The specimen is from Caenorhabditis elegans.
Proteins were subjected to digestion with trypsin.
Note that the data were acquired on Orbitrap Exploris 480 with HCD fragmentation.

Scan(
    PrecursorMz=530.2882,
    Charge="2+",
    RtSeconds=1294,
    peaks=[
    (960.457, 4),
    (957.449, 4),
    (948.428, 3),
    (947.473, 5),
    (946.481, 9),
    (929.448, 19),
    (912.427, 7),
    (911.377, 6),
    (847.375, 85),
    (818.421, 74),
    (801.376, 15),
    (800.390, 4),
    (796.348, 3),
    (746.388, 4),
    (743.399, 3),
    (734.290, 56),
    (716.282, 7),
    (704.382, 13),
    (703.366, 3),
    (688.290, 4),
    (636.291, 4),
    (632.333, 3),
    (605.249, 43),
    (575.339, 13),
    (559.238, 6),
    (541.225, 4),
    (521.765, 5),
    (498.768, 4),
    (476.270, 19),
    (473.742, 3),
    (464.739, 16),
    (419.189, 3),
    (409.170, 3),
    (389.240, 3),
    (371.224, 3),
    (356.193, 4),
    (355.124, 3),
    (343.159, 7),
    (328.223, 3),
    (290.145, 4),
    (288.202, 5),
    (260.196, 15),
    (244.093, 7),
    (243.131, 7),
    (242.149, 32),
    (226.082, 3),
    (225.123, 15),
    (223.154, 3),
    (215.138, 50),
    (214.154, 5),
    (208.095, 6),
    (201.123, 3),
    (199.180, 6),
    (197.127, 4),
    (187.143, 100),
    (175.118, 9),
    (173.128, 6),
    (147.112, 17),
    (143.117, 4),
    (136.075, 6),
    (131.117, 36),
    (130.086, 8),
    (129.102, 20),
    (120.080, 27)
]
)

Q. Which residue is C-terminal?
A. Lysine, symbol K.

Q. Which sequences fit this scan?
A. LQNEVSELK
Confidence in the match: 99%

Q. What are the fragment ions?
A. 147.11 [y(1)], 260.20 [y(2)], 389.24 [y(3)], 476.27 [y(4)], 575.34 [y(5)], 704.38 [y(6)], 818.42 [y(7)], 946.48 [y(8)], 473.74 [y(8)(2+)], 242.15 [b(2)], 356.19 [b(3)], 129.10 [y(1)-H2O], 130.09 [y(1)-NH3], 371.22 [y(3)-H2O], 929.45 [y(8)-NH3], 464.74 [y(8)-H2O(2+)], 225.12 [b(2)-NH3], 214.15 [a(2)], 521.77 [precursor-NH3(2+)], 343.16 [NEV internal]

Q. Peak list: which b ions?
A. b2 and b3.